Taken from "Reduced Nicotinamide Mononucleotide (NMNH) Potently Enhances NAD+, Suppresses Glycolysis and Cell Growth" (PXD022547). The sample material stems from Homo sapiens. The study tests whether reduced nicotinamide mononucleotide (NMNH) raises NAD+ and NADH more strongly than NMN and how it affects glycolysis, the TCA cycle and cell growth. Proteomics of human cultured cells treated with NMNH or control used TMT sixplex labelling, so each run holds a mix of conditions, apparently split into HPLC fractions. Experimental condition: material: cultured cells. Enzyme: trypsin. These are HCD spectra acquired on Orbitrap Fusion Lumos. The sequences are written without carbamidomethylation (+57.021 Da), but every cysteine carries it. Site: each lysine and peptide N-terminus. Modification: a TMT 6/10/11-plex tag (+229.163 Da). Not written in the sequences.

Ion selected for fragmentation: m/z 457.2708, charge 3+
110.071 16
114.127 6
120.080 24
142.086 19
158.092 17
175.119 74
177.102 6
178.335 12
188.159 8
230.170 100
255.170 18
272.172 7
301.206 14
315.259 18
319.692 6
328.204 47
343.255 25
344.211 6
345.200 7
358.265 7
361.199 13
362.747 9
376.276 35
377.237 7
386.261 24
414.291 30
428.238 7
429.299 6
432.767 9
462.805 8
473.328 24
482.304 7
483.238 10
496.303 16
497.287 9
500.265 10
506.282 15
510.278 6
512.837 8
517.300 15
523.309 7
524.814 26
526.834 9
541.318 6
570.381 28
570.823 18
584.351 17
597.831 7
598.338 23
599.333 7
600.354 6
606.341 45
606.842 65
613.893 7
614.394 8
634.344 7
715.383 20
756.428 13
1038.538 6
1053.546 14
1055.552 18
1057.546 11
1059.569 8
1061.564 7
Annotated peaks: 175.119 y1; 432.767 y5++; 497.287 y6++; 377.237 b1; 506.282 b2; 634.344 b3; 496.303 b4++; 524.814 b5++; 158.092 y1-NH3; 361.199 y3-H2O; 606.341 a3; 120.080 imm(F); 230.170 tag ion
Match: FEQKGFR
Match confidence: near certain
PTMs: only the fixed ones | Chemical formula: C58[13C]8H102N14[15N]2O15 | Calculated monoisotopic mass: 1368.7920 Da | Error: -1.0 ppm | Explained intensity: 33% | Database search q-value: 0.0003 | Residues the ladder does not order: none